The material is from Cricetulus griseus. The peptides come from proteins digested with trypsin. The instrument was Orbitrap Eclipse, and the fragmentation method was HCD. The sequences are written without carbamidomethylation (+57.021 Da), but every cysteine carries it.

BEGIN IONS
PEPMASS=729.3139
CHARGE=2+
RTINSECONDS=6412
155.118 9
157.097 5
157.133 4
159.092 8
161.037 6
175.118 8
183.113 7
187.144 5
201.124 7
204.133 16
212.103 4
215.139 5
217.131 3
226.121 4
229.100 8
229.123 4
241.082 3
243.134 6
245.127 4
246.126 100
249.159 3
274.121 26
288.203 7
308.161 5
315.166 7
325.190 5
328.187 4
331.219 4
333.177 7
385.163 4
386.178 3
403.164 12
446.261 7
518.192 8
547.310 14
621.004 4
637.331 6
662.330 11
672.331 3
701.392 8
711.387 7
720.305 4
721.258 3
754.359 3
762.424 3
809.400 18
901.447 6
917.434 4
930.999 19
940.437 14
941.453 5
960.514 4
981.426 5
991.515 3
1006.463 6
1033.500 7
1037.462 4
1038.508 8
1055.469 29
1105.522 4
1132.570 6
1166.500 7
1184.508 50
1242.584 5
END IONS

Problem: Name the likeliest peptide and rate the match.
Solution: CLEDMFDTLEGK (firm, 99%)

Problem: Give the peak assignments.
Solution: 204.13 = y2, 333.18 = y3, 446.26 = y4, 547.31 = y5, 662.33 = y6, 809.40 = y7, 940.44 = y8, 1055.47 = y9, 1184.51 = y10, 274.12 = b2, 403.16 = b3, 518.19 = b4, 315.17 = y3-H2O, 1037.46 = y9-H2O, 1166.50 = y10-H2O, 246.13 = a2, 720.31 = precursor-H2O^2, 187.14 = internal-TL-CO, 215.14 = internal-TL, 243.13 = internal-LE